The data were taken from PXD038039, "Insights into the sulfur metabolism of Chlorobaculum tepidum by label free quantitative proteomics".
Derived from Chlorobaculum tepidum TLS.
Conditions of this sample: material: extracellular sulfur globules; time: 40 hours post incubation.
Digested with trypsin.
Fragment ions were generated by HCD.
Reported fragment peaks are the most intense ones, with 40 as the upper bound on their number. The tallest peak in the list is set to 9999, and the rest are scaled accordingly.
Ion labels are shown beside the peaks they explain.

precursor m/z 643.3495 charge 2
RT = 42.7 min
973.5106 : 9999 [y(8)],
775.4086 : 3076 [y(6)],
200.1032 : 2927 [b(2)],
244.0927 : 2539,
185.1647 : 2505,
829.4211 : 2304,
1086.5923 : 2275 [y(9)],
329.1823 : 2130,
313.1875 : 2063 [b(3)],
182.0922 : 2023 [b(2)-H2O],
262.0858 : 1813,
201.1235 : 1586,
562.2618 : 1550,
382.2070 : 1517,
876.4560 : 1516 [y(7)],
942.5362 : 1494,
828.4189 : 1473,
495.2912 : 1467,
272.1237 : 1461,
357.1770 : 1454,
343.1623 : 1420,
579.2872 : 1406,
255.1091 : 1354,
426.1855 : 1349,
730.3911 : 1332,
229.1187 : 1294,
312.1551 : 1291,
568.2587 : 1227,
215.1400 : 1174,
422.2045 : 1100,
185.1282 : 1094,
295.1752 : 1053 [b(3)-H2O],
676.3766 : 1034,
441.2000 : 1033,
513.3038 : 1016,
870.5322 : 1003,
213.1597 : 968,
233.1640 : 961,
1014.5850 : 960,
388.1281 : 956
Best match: QALPTWTEALR
Chance of being right: 90%
Bond coverage: 4 of 10
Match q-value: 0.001
Source protein: IrrE N-terminal-like domain-containing protein (CT2253, Q8KAB3)